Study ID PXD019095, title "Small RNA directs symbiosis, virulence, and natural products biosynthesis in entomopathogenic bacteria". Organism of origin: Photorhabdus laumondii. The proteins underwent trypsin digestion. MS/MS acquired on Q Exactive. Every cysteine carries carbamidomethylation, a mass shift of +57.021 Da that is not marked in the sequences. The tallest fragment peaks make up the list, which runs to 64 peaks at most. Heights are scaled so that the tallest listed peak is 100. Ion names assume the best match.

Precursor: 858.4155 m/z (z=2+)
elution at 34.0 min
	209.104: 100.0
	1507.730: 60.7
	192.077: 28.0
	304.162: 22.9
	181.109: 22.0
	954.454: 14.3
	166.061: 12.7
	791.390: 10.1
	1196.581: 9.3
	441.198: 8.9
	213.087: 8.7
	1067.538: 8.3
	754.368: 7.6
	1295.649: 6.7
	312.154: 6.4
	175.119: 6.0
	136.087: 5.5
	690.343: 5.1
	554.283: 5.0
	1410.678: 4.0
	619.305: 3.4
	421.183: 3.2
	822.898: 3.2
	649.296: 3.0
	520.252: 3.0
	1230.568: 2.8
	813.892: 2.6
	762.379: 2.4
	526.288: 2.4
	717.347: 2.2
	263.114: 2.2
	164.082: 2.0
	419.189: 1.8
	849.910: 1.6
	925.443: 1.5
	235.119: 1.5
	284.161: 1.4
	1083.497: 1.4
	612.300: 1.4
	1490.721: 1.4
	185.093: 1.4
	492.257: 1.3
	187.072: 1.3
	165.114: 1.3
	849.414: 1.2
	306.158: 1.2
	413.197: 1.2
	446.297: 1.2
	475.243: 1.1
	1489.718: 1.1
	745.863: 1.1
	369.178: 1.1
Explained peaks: y1 = 175.119; a2 = 181.109; internal PD-CO = 185.093; b2 = 209.104; internal PD = 213.087; internal HP = 235.119; y2 = 304.162; b3 = 306.158; internal PDV = 312.154; y3 = 419.189; b4 = 421.183; internal PDVE = 441.198; a5 = 492.257; b5 = 520.252; internal PDVEL = 554.283; y5 = 619.305; b6 = 649.296; y6 = 690.343; internal PDVELY = 717.347; y13^2 = 754.368; b7 = 762.379; y7 = 791.390; y14-H2O^2 = 813.892; y14^2 = 822.898; precursor-H2O^2 = 849.414; precursor-NH3^2 = 849.910; b8 = 925.443; y8 = 954.454; y9 = 1067.538; y10 = 1196.581; y11 = 1295.649; y12 = 1410.678; y13-H2O = 1489.718; y13-H2O M+1 = 1490.721; y13 = 1507.730
Likeliest peptide: AHPDVELYTASIDER
Match confidence: 0.99
Elemental formula: C74H114N20O27
Calculated mass: 1714.8162 Da
Intensity explained: 83%
Bonds covered: 13 of 14
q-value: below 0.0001
From protein: Uracil phosphoribosyltransferase (upp, Q7N3F8)
Species: Photorhabdus laumondii